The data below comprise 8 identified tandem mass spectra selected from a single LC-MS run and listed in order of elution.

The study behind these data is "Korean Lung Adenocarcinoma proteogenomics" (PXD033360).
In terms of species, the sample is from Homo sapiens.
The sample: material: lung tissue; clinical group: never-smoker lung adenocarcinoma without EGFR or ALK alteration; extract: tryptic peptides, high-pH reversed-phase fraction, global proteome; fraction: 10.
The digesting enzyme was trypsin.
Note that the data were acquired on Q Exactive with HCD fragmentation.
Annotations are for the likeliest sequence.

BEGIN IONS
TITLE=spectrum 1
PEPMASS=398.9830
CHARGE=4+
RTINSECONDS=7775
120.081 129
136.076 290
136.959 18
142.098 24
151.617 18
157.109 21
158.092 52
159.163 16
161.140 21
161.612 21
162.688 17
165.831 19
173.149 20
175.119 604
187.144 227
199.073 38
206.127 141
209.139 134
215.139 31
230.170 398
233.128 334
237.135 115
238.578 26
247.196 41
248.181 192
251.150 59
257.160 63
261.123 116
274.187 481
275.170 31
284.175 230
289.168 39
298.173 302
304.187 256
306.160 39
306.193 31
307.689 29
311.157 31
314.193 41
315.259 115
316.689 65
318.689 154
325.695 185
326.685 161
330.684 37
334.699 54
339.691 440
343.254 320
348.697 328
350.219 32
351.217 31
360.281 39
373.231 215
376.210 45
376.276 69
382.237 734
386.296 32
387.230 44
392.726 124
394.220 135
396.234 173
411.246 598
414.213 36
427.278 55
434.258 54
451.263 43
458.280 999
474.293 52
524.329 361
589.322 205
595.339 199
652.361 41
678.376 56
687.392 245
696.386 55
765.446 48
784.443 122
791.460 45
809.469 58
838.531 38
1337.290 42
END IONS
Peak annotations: 175.12 = y1, 274.19 = y2, 411.25 = y3, 206.13 = y3²⁺, 524.33 = y4, 687.39 = y5, 784.44 = y6, 392.73 = y6²⁺, 343.25 = b1, 458.28 = b2, 595.34 = b3, 298.17 = b3²⁺, 696.39 = b4, 348.70 = b4²⁺, 809.47 = b5, 157.11 = y1-H2O, 158.09 = y1-NH3, 257.16 = y2-NH3, 394.22 = y3-NH3, 289.17 = b3-H2O²⁺, 678.38 = b4-H2O, 339.69 = b4-H2O²⁺, 791.46 = b5-H2O, 396.23 = b5-H2O²⁺, 315.26 = a1, 187.14 = internal-TI-CO, 209.14 = internal-HV-CO, 215.14 = internal-TI, 233.13 = internal-PY-CO, 237.14 = internal-HV, 251.15 = internal-LH, 261.12 = internal-PY, 350.22 = internal-LHV, 414.21 = internal-YLH, 136.08 = imm. Y, 230.17 = whole tag
What it could be:
* [TMT6plex]-LDHTIPYLHVR [confident, 99%]
Modified residues: a TMT 6/10/11-plex tag on the N-terminus
Organism: Homo sapiens

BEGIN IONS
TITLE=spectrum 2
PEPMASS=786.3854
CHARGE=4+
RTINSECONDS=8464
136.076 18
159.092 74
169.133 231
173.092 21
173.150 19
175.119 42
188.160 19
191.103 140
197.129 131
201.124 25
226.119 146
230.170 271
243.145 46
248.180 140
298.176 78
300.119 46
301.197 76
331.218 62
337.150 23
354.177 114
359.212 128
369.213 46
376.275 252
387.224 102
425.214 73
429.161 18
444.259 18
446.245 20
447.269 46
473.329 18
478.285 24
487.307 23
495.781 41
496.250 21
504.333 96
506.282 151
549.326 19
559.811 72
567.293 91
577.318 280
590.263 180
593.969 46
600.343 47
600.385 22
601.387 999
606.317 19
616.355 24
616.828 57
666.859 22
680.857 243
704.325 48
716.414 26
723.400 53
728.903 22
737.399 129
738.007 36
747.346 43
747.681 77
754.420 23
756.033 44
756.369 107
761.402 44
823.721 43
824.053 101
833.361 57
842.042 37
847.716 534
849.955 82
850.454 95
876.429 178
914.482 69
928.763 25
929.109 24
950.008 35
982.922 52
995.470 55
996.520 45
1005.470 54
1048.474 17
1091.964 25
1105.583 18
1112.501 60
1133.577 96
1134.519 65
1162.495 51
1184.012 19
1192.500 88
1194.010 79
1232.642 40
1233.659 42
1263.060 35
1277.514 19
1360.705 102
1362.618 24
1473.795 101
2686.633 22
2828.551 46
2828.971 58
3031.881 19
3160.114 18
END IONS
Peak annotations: 376.28 = y1, 504.33 = y2, 601.39 = y3, 301.20 = y3²⁺, 716.41 = y4, 593.97 = y12³⁺, 756.03 = y16³⁺, 359.21 = b1, 506.28 = b2, 577.32 = b3, 761.40 = b5, 876.43 = b6, 1005.47 = b7, 1134.52 = b8, 1362.62 = b10, 747.35 = b17³⁺, 847.72 = b19³⁺, 487.31 = y2-NH3, 331.22 = a1, 478.29 = a2, 549.33 = a3, 226.12 = internal-PQ, 300.12 = internal-PSD, 429.16 = internal-PSDE, 136.08 = imm. Y, 159.09 = imm. W, 230.17 = whole tag, 747.68 = b17³⁺ iso1, 756.37 = y16³⁺ iso1
What it could be:
* [TMT6plex]-EFAPSDEELDSYRRGEEWDPQK[TMT6plex] with an M+1 precursor [confident, 99%]
Modified residues: a TMT 6/10/11-plex tag on the N-terminus and a TMT 6/10/11-plex tag on K22
Organism: Homo sapiens

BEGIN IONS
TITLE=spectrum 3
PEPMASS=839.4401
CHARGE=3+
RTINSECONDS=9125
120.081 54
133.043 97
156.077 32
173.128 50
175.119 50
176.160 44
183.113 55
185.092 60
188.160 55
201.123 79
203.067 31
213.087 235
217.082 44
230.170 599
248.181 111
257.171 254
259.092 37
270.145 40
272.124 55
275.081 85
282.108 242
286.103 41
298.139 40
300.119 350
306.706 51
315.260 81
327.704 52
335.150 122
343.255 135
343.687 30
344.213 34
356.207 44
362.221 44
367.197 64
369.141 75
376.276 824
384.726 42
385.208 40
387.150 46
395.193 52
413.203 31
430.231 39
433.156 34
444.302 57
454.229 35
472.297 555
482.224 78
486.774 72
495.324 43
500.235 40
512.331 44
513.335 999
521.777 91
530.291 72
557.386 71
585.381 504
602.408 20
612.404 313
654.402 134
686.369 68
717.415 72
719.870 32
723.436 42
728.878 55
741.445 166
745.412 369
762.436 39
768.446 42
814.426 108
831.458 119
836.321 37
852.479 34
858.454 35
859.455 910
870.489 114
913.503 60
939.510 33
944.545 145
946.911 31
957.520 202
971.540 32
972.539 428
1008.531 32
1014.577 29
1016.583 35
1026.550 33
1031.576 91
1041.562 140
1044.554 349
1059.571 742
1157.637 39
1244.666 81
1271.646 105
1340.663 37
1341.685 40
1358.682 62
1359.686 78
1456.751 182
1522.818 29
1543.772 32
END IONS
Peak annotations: 376.28 = y1, 513.34 = y2, 257.17 = y2²⁺, 612.40 = y3, 306.71 = y3²⁺, 741.45 = y4, 870.49 = y5, 957.52 = y6, 1044.55 = y7, 1157.64 = y8, 1244.67 = y9, 1359.69 = y10, 1456.75 = y11, 728.88 = y11²⁺, 1543.77 = y12, 343.26 = b1, 472.30 = b2, 585.38 = b3, 745.41 = b4, 859.46 = b5, 972.54 = b6, 1059.57 = b7, 1271.65 = b9, 1358.68 = b10, 495.32 = y2-H2O, 723.44 = y4-H2O, 362.22 = y4-H2O²⁺, 852.48 = y5-H2O, 939.51 = y6-H2O, 1026.55 = y7-H2O, 1341.69 = y10-H2O, 719.87 = y11-H2O²⁺, 1041.56 = b7-H2O, 1340.66 = b10-H2O, 315.26 = a1, 444.30 = a2, 557.39 = a3, 717.42 = a4, 831.46 = a5, 944.55 = a6, 1031.58 = a7, 173.13 = internal-LS-CO, 183.11 = internal-LS-H2O, 185.09 = internal-SP, 201.12 = internal-LS, 203.07 = internal-DS, 213.09 = internal-PD, 217.08 = internal-SE, 259.09 = internal-EE, 275.08 = internal-C[Carbamidomethyl]N, 282.11 = internal-SPD-H2O, 300.12 = internal-SPD, 387.15 = internal-SPDS, 413.20 = internal-LSPD, 433.16 = internal-SSEE, 500.24 = internal-PDSLS, 133.04 = imm. C(cam), 230.17 = whole tag
What it could be:
* [TMT6plex]-LEIC[Carbamidomethyl]NLSPDSLSSEEVHK[TMT6plex] with an M+1 precursor [confident, 99%]
Modified residues: a TMT 6/10/11-plex tag on the N-terminus, carbamidomethylation on C4 and a TMT 6/10/11-plex tag on K18
Organism: Homo sapiens

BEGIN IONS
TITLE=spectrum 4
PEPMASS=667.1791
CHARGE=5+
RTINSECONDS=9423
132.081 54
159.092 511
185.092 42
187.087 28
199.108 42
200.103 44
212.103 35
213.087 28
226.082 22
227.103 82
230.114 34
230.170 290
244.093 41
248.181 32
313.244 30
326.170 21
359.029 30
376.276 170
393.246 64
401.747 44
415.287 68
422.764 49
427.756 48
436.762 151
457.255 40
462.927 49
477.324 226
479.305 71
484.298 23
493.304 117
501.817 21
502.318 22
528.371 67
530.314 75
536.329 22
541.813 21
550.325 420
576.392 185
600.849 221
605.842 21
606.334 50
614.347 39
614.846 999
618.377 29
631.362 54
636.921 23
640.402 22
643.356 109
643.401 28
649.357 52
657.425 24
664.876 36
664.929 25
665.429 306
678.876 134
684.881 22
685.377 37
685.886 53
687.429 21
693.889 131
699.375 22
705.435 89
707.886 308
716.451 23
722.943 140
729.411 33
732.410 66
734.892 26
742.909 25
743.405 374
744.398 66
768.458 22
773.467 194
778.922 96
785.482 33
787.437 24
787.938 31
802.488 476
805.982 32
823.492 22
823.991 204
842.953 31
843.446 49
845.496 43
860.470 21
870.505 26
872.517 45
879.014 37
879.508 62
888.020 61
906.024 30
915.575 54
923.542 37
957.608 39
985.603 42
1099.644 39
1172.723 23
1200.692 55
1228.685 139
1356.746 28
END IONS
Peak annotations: 376.28 = y1, 477.32 = y2, 576.39 = y3, 705.44 = y4, 802.49 = y5, 401.75 = y5²⁺, 915.58 = y6, 636.92 = y7²⁺, 665.43 = y8²⁺, 722.94 = y9²⁺, 773.47 = y10²⁺, 823.99 = y11²⁺, 888.02 = y12²⁺, 923.54 = y13²⁺, 657.43 = b4, 785.48 = b5, 393.25 = b5²⁺, 872.52 = b6, 436.76 = b6²⁺, 985.60 = b7, 493.30 = b7²⁺, 1099.64 = b8, 550.33 = b8²⁺, 1228.69 = b9, 614.85 = b9²⁺, 707.89 = b10²⁺, 743.41 = b11²⁺, 778.92 = b12²⁺, 842.95 = b13²⁺, 687.43 = y4-H2O, 879.01 = y12-H2O²⁺, 879.51 = y12-NH3²⁺, 640.40 = b4-NH3, 768.46 = b5-NH3, 427.76 = b6-H2O²⁺, 484.30 = b7-H2O²⁺, 541.81 = b8-NH3²⁺, 605.84 = b9-H2O²⁺, 606.33 = b9-NH3²⁺, 699.38 = b10-NH3²⁺, 734.89 = b11-NH3²⁺, 957.61 = a7, 1200.69 = a9, 199.11 = internal-PE-CO, 200.10 = internal-AQ, 212.10 = internal-QT-H2O, 226.08 = internal-NE-H2O, 227.10 = internal-PE, 230.11 = internal-QT, 244.09 = internal-NE, 326.17 = internal-PEV, 415.29 = internal-GK[TMT6plex], 528.37 = internal-GK[TMT6plex]L, 530.31 = internal-DGK[TMT6plex], 631.36 = internal-TDGK[TMT6plex], 643.40 = internal-DGK[TMT6plex]L, 159.09 = imm. W, 230.17 = whole tag
What it could be:
* [TMT6plex]-RSALQSINEWAAQTTDGK[TMT6plex]LPEVTK[TMT6plex] with an M+1 precursor [confident, 99%]
Modified residues: a TMT 6/10/11-plex tag on the N-terminus, a TMT 6/10/11-plex tag on K18 and a TMT 6/10/11-plex tag on K24
Organism: Homo sapiens

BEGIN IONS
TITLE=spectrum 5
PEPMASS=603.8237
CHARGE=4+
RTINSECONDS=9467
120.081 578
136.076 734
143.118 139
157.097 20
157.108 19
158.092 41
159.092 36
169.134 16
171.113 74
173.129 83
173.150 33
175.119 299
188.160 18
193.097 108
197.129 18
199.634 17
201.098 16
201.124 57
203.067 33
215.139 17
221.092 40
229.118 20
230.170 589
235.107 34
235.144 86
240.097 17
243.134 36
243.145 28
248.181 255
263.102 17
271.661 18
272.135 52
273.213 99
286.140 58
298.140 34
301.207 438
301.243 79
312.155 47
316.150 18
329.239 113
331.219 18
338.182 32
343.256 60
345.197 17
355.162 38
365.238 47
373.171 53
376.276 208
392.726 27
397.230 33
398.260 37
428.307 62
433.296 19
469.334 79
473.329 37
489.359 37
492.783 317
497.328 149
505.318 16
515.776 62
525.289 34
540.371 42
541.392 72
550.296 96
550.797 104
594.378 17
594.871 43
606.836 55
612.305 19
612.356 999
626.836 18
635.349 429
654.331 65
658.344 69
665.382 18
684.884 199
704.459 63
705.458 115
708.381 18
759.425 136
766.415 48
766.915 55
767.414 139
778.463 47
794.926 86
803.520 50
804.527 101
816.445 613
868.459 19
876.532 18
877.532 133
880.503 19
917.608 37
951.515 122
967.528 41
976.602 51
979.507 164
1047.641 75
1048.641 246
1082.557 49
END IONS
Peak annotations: 175.12 = y1, 331.22 = y2, 301.21 = b1, 398.26 = b2, 497.33 = b3, 612.36 = b4, 759.43 = b5, 816.45 = b6, 979.51 = b7, 157.11 = y1-H2O, 158.09 = y1-NH3, 515.78 = y8-H2O²⁺, 658.34 = y11-H2O²⁺, 273.21 = a1, 469.33 = a3, 951.52 = a7, 143.12 = internal-GI-CO, 157.10 = internal-VG, 169.13 = internal-PV-CO, 171.11 = internal-GI, 173.13 = internal-SI-CO, 193.10 = internal-GY-CO, 197.13 = internal-PV, 201.12 = internal-SI, 203.07 = internal-DS, 215.14 = internal-LE-CO, 221.09 = internal-GY, 229.12 = internal-ID, 235.11 = internal-DF-CO, 243.13 = internal-LE, 263.10 = internal-DF, 286.14 = internal-GID, 298.14 = internal-IDS-H2O, 312.16 = internal-PVD, 316.15 = internal-IDS, 373.17 = internal-GIDS, 120.08 = imm. F, 136.08 = imm. Y, 230.17 = whole tag
What it could be:
* [TMT6plex]-APVDFGYVGIDSILEQM[Oxidation]RR with an M+1 precursor [confident, 98%]
Modified residues: a TMT 6/10/11-plex tag on the N-terminus and oxidation on M17
Organism: Homo sapiens

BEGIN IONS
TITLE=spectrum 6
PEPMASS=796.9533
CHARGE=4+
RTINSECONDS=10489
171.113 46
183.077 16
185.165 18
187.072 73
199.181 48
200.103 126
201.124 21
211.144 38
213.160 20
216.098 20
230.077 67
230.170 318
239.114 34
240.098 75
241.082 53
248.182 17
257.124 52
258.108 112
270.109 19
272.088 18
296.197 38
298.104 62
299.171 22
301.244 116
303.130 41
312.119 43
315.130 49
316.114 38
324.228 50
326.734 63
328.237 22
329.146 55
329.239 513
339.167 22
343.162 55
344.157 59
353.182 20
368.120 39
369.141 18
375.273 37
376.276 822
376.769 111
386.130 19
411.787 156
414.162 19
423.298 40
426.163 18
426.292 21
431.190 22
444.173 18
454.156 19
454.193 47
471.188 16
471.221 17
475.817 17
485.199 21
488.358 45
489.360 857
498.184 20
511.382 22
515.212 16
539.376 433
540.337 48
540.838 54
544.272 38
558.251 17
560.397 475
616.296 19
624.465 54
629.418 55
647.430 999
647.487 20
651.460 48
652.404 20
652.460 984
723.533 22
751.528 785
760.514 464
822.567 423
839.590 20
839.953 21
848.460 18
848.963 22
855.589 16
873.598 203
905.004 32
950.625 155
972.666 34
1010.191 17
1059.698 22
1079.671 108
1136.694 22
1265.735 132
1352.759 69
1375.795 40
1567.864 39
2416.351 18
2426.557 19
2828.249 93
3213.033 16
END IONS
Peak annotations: 376.28 = y1, 489.36 = y2, 560.40 = y3, 647.43 = y4, 760.51 = y5, 873.60 = y6, 972.67 = y7, 1059.70 = y8, 1375.80 = y11, 329.24 = b1, 426.29 = b2, 539.38 = b3, 652.46 = b4, 751.53 = b5, 822.57 = b6, 950.63 = b7, 1079.67 = b8, 1136.69 = b9, 1265.74 = b10, 1352.76 = b11, 1567.86 = b13, 629.42 = y4-H2O, 855.59 = y6-H2O, 301.24 = a1, 511.38 = a3, 624.47 = a4, 723.53 = a5, 171.11 = internal-VA, 185.17 = internal-LV-CO, 187.07 = internal-EG, 200.10 = internal-AQ, 201.12 = internal-IS, 211.14 = internal-PI, 213.16 = internal-LV, 216.10 = internal-SQ, 230.08 = internal-ND, 240.10 = internal-QE-H2O, 257.12 = internal-QQ, 258.11 = internal-QE, 298.10 = internal-EGE-H2O, 299.17 = internal-VAQ, 303.13 = internal-SSQ, 315.13 = internal-QEG, 316.11 = internal-EGE, 324.23 = internal-PIL, 329.15 = internal-AQE, 343.16 = internal-LND, 344.16 = internal-SQQ, 423.30 = internal-PILV, 431.19 = internal-SSQQ, 444.17 = internal-QEGE, 471.22 = internal-QLND, 230.17 = whole tag
What it could be:
* [TMT6plex]-VPILVAQEGESSQQLNDSSVIISALK[TMT6plex] with an M+1 precursor [confident, 99%]
Modified residues: a TMT 6/10/11-plex tag on the N-terminus and a TMT 6/10/11-plex tag on K26
Organism: Homo sapiens

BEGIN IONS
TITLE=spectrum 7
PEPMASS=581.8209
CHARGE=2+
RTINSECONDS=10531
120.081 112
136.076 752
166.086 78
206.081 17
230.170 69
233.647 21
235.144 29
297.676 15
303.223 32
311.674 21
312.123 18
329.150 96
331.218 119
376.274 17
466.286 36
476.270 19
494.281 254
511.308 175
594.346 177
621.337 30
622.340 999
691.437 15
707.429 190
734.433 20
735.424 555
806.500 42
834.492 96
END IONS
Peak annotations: 166.09 = y1, 329.15 = y2, 331.22 = b1, 494.28 = b2, 622.34 = b3, 735.42 = b4, 834.49 = b5, 476.27 = b2-H2O, 303.22 = a1, 466.29 = a2, 594.35 = a3, 707.43 = a4, 806.50 = a5, 120.08 = imm. F, 136.08 = imm. Y, 230.17 = whole tag
What it could be:
* [TMT6plex]-TYQLVYF [confident, 99%]
Modified residues: a TMT 6/10/11-plex tag on the N-terminus
Organism: Homo sapiens

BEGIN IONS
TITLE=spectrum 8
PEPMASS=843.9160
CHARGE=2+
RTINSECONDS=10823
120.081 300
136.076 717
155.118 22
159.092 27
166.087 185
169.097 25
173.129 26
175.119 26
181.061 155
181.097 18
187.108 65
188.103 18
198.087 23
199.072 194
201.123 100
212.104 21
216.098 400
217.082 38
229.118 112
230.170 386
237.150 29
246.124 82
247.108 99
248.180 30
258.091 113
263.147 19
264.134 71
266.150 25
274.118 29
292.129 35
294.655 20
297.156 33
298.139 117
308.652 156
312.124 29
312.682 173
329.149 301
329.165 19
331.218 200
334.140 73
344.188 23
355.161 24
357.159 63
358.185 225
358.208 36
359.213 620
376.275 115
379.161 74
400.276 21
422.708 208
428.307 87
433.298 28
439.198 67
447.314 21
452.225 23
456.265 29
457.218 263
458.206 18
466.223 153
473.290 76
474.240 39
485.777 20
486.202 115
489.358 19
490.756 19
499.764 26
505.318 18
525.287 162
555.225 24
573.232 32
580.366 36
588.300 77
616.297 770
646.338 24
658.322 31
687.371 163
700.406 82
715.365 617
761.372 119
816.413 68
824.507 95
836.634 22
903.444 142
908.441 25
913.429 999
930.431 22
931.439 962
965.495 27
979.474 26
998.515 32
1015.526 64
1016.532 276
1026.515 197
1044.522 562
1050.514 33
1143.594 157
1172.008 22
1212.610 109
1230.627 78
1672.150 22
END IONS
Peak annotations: 166.09 = y1, 329.15 = y2, 359.21 = b1, 456.27 = b2, 616.30 = b3, 715.37 = b4, 931.44 = b6, 1044.52 = b7, 1143.59 = b8, 1230.63 = b9, 439.20 = y3-H2O, 913.43 = b6-H2O, 1026.52 = b7-H2O, 1212.61 = b9-H2O, 331.22 = a1, 588.30 = a3, 687.37 = a4, 903.44 = a6, 1016.53 = a7, 169.10 = internal-VS-H2O, 173.13 = internal-SL-CO, 187.11 = internal-VS, 188.10 = internal-SQ-CO, 198.09 = internal-SQ-H2O, 199.07 = internal-ES-H2O, 201.12 = internal-SL, 216.10 = internal-SQ, 217.08 = internal-ES, 229.12 = internal-VE, 258.09 = internal-PC[Carbamidomethyl], 264.13 = internal-QY-CO, 292.13 = internal-QY, 357.16 = internal-PC[Carbamidomethyl]V, 379.16 = internal-SQY, 486.20 = internal-PC[Carbamidomethyl]VE, 573.23 = internal-PC[Carbamidomethyl]VES, 120.08 = imm. F, 136.08 = imm. Y, 230.17 = whole tag
What it could be:
* [TMT6plex]-EPC[Carbamidomethyl]VESLVSQYF [confident, 99%]
Modified residues: a TMT 6/10/11-plex tag on the N-terminus and carbamidomethylation on C3
Organism: Homo sapiens